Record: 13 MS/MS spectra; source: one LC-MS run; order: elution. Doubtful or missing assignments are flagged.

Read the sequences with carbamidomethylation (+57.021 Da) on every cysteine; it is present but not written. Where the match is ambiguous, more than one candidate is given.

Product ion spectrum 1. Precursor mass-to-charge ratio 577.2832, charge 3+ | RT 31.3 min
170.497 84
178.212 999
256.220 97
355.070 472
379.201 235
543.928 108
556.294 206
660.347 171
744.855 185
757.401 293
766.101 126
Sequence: [Gln->pyro-Glu]-QQNQHPEKPGGK[GG]ER [uncertain]
Observed mass: 1728.828 Da
Interpreted peaks:
| m/z | ion |
|---|---|
| 379.201 | y6 2+ |
| 556.294 | y9 2+ |
| 660.347 | y5 |
| 757.401 | y6 |

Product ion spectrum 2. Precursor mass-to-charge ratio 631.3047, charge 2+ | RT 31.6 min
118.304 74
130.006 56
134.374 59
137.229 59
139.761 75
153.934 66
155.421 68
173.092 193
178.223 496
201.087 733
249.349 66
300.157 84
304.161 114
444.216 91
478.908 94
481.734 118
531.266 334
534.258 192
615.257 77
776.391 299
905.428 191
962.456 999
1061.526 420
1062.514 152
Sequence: AEVGEK[GG]TEER [secure]
Formula: C50H84N16O22; Precursor error: +0.2 ppm; Explained intensity: 74%; Observed mass: 1260.595 Da
Interpreted peaks:
| m/z | ion |
|---|---|
| 173.092 | a2 |
| 201.087 | b2 |
| 300.157 | b3 |
| 304.161 | y2 |
| 444.216 | y6-H2O 2+ |
| 481.734 | y7 2+ |
| 531.266 | y8 2+ |
| 534.258 | y4 |
| 776.391 | y5 |
| 905.428 | y6 |
| 962.456 | y7 |
| 1061.526 | y8 |

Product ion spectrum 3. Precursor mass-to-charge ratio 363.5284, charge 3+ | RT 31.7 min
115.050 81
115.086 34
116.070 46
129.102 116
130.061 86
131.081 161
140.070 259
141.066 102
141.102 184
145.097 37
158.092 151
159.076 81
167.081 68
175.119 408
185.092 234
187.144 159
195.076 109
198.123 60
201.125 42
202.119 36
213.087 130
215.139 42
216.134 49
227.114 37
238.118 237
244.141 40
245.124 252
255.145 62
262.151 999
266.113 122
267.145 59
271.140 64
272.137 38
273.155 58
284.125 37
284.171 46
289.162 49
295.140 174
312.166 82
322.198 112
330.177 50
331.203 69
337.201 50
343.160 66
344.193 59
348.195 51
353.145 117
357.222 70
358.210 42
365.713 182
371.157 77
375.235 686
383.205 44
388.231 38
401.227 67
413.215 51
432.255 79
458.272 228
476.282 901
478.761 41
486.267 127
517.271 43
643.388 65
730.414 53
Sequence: TK[GG]VEEVNR [probable]
Formula: C44H77N15O17; Precursor error: +1.1 ppm; Explained intensity: 9%; Observed mass: 1087.563 Da
Interpreted peaks:
| m/z | ion |
|---|---|
| 158.092 | y1-NH3 |
| 175.119 | y1 |
| 272.137 | y2-NH3 |
| 289.162 | y2 |
| 344.193 | b2 |
| 388.231 | y3 |
| 517.271 | y4 |

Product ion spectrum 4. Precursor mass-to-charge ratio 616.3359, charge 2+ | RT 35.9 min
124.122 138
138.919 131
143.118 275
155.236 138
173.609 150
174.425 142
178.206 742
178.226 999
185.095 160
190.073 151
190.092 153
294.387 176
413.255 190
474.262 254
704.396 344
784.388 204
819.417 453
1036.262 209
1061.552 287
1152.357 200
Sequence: AVK[GG]DATNTGIK [probable]
Formula: C51H90N16O19; Precursor error: +0.4 ppm; Explained intensity: 28%; Observed mass: 1230.657 Da
Interpreted peaks:
| m/z | ion |
|---|---|
| 143.118 | a2 |
| 413.255 | b3 |
| 704.396 | y7 |
| 819.417 | y8 |
| 1061.552 | y9 |

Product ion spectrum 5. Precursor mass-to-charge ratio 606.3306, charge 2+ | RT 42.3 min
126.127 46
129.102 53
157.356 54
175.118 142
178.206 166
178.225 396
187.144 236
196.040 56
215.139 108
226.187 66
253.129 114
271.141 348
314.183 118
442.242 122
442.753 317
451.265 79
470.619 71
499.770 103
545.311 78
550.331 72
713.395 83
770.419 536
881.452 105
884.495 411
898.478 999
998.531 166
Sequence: AK[GG]QGYVIYR [secure]
Formula: C55H86N16O15; Precursor error: +0.7 ppm; Explained intensity: 45%; Observed mass: 1210.647 Da
Interpreted peaks:
| m/z | ion |
|---|---|
| 175.118 | y1 |
| 314.183 | b2 |
| 442.242 | b3 |
| 451.265 | y3 |
| 550.331 | y4 |
| 713.395 | y5 |
| 770.419 | y6 |
| 881.452 | y7-NH3 |
| 898.478 | y7 |

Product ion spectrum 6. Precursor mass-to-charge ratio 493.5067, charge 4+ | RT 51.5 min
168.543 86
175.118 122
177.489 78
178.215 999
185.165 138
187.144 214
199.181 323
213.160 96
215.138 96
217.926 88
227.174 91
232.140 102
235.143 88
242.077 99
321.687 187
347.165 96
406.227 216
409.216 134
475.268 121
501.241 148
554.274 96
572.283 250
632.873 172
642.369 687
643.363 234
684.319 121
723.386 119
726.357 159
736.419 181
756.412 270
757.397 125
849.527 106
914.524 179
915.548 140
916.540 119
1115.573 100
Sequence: HGLTYATIDGSVNPK[GG]QR [probable]
Formula: C84H135N27O28; Precursor error: +0.4 ppm; Explained intensity: 29%; Observed mass: 1969.998 Da
Interpreted peaks:
| m/z | ion |
|---|---|
| 175.118 | y1 |
| 321.687 | y4 2+ |
| 409.216 | b4 |
| 554.274 | b5-H2O |
| 572.283 | b5 |
| 642.369 | y4 |
| 726.357 | b7-H2O |
| 756.412 | y5 |

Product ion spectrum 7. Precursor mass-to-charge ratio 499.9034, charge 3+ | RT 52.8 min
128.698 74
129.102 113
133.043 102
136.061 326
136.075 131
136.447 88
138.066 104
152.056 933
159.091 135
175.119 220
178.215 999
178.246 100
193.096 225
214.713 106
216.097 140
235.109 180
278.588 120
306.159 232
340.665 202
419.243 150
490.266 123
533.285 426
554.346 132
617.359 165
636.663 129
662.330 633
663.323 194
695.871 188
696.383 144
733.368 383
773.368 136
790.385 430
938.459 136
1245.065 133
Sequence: SK[GG]ACFGAENLMR [secure]
Formula: C61H100N20O20S2; Precursor error: +1.3 ppm; Explained intensity: 32%; Observed mass: 1496.688 Da
Interpreted peaks:
| m/z | ion |
|---|---|
| 133.043 | immonium C(cam) |
| 175.119 | y1 |
| 306.159 | y2 |
| 419.243 | y3 |
| 533.285 | y4 |
| 662.330 | y5 |
| 733.368 | y6 |
| 790.385 | y7 |

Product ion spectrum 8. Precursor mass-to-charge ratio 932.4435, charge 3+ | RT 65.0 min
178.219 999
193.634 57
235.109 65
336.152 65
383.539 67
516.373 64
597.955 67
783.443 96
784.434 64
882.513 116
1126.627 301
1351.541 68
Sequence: YATTGK[GG]CELENCQPFVVETLHGK [uncertain]
Observed mass: 2794.309 Da
Interpreted peaks:
| m/z | ion |
|---|---|
| 235.109 | b2 |
| 336.152 | b3 |
| 783.443 | y7 |
| 882.513 | y8 |
| 1126.627 | y10 |

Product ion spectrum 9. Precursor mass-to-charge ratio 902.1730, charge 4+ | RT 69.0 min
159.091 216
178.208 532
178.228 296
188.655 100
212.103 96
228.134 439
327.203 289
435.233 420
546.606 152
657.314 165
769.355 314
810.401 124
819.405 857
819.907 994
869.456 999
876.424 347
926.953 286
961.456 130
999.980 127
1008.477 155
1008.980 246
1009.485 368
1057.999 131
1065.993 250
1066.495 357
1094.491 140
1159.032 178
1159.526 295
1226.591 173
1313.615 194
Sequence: LNVFK[GG]NDQDTWDYTNPNLSGQGDPGSNPNKR [probable]
Formula: C153H229N47O55; Precursor error: +1.7 ppm; Explained intensity: 82%; Observed mass: 3604.663 Da
Interpreted peaks:
| m/z | ion |
|---|---|
| 159.091 | immonium W |
| 212.103 | int(NP) |
| 228.134 | b2 |
| 327.203 | b3 |
| 435.233 | y8 2+ |
| 546.606 | y16 3+ |
| 657.314 | y13 2+ |
| 810.401 | y16-H2O 2+ |
| 819.405 | y16 2+ |
| 819.907 | y16 2+ iso1 |
| 869.456 | y8 |
| 876.424 | y17 2+ |
| 926.953 | y18 2+ |
| 999.980 | y19-NH3 2+ |
| 1008.477 | y19 2+ |
| 1008.980 | y19 2+ iso1 |
| 1009.485 | y19 2+ iso2 |
| 1065.993 | y20 2+ |
| 1066.495 | y20 2+ iso1 |
| 1159.032 | y21 2+ |
| 1159.526 | y21 2+ iso1 |
| 1226.591 | y12 |
| 1313.615 | y13 |

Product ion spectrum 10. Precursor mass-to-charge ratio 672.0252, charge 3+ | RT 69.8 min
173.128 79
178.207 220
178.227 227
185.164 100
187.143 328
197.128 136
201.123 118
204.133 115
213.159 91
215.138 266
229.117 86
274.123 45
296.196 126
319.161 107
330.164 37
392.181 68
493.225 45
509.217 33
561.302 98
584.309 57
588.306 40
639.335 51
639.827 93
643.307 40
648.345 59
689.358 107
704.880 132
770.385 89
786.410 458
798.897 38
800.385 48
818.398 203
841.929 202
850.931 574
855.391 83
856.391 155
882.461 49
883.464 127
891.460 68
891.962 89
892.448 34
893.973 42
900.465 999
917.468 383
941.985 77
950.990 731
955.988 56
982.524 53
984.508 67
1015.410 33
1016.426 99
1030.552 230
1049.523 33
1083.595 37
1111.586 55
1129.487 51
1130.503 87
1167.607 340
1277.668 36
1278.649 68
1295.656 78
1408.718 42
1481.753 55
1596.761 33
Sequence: ININESAK[GG]IIDLYHEK [probable]
Formula: C89H144N24O29; Precursor error: +0.3 ppm; Explained intensity: 19%; Observed mass: 2013.054 Da
Interpreted peaks:
| m/z | ion |
|---|---|
| 584.309 | b5 |
| 689.358 | y5 |
| 893.973 | y14 2+ |
| 917.468 | y7 |
| 941.985 | y15-H2O 2+ |
| 950.990 | y15 2+ |
| 984.508 | b8 |
| 1030.552 | y8 |

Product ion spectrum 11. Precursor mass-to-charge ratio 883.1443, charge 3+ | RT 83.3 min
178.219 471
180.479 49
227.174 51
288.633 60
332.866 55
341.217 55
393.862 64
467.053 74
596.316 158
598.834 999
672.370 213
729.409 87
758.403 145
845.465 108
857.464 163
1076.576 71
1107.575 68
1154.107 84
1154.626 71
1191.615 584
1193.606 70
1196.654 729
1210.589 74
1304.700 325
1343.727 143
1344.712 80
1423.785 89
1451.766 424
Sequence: TRVPQFSFLDIFPK[GG]VTCRPPK [probable]
Formula: C122H191N33O31S; Precursor error: +0.2 ppm; Explained intensity: 76%; Observed mass: 2646.411 Da
Interpreted peaks:
| m/z | ion |
|---|---|
| 341.217 | y3 |
| 596.316 | b10 2+ |
| 598.834 | y9 2+ |
| 672.370 | y10 2+ |
| 729.409 | b6 |
| 758.403 | y6 |
| 857.464 | y7 |
| 1076.576 | b9 |
| 1154.107 | b18 2+ |
| 1191.615 | b10 |
| 1193.606 | b19-H2O 2+ |
| 1196.654 | y9 |
| 1304.700 | b11 |
| 1343.727 | y10 |
| 1451.766 | b12 |

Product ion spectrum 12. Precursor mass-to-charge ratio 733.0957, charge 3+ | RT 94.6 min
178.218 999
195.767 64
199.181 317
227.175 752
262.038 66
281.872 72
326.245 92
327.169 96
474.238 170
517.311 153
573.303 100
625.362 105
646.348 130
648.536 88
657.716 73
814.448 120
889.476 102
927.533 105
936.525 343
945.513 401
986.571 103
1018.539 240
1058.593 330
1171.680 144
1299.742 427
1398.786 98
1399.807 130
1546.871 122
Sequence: LLVPTQFVGAIIGK[GG]EGATIR [probable]
Formula: C100H169N27O28; Precursor error: +1.0 ppm; Explained intensity: 62%; Observed mass: 2196.265 Da
Interpreted peaks:
| m/z | ion |
|---|---|
| 199.181 | a2 |
| 227.175 | b2 |
| 326.245 | b3 |
| 327.169 | int(PTQ) |
| 474.238 | int(PTQF) |
| 517.311 | y5 |
| 573.303 | int(PTQFV) |
| 646.348 | y6 |
| 927.533 | y17-H2O 2+ |
| 936.525 | y17 2+ |
| 945.513 | y8 |
| 1058.593 | y9 |
| 1171.680 | y10 |
| 1299.742 | y12 |
| 1398.786 | y13 |

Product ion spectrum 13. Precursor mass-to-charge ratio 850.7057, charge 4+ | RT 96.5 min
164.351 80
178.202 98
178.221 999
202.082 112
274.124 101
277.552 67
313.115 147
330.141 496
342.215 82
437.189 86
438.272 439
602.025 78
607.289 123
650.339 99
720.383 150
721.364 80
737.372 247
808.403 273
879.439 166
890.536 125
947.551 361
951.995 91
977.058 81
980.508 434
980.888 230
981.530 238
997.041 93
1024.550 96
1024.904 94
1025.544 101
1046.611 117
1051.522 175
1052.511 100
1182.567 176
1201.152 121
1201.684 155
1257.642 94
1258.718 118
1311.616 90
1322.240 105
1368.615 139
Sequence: SNQMPSLGALYSAEHGLLLEK[GG]VGPELLPPPK [uncertain]
Observed mass: 3398.794 Da
Interpreted peaks:
| m/z | ion |
|---|---|
| 202.082 | b2 |
| 313.115 | b3-NH3 |
| 330.141 | b3 |
| 438.272 | y4 |
| 890.536 | y8 |
| 947.551 | y9 |
| 1046.611 | y10 |
| 1201.152 | y21 2+ |
Probable co-eluting peptide: LCYVALDFEQEMATAASSSSLEK (3+, m/z 850.73): b2 274.124, b5 607.289, y8 808.403, y9 879.439, y11 1051.522, y12 1182.567, b11 1368.615

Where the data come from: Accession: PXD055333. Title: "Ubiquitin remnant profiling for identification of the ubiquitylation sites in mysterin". The sample originates from Homo sapiens. Sample details: strain: HEK293T; material: cells; genotype: mysterin RZ finger mutant (H4509A) overexpression; extract: K-ε-GG ubiquitin remnant peptide enrichment. The digestion used trypsin. Setup: Orbitrap Fusion Lumos, HCD.